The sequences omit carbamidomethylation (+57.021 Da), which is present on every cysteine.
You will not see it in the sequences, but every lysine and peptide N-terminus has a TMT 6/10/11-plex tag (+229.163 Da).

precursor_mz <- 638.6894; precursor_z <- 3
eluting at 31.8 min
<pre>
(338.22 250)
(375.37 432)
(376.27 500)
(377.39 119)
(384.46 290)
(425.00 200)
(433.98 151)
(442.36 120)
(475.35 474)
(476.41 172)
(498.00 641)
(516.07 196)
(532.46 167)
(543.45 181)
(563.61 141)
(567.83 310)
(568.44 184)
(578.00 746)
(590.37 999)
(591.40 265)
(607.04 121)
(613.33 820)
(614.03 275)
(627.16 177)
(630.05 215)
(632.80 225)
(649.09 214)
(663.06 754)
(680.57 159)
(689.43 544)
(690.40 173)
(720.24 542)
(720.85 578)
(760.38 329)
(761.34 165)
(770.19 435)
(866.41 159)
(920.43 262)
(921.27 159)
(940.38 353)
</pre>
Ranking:
* ALEHSVQCAVDVK (very high)
Chemical formula: C77[13C]8H142N20[15N]2O25S; Calculated monoisotopic mass: 1913.0446 Da; Precursor mass error: +0.9 ppm; Bond coverage: 9 of 12; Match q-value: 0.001; Protein: Catalase (Cat, P24270); Position in protein: 418-430; Taxon: Mus musculus; Measured neutral mass: 1913.046 Da; Termini: one end was not made by the enzyme; Order not shown by the fragments: A1-E3, H4-S5
Ion assignments: y3 (590.37), b9^2 (613.33), b10^2 (663.06), b8^2 (578.00), b7^2 (498.00), b11^2 (720.85), y4 (689.43), y1 (376.27), y2 (475.35), b12^2 (770.19), y5 (760.38), b5^2 (384.46), y3 M+1 (591.40), y6 (920.43), precursor-H2O^3 (632.80), b3 (543.45), y4 M+1 (690.40), y2 M+1 (476.41), y5 M+1 (761.34), b6 (866.41), y6 M+1 (921.27), b6^2 (433.98), y1 M+1 (377.39)

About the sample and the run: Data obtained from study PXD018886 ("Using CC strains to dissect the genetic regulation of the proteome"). The sample comes from Mus musculus. Sample conditions: material: liver; strain: Collaborative Cross inbred strains (mixed); mixed: 10 Collaborative Cross mice of both sexes plus pooled reference channel. The enzyme used for digestion was trypsin. These are CID spectra acquired on Orbitrap Fusion Lumos. Fragments were measured at unit resolution, so match them within 0.5 m/z.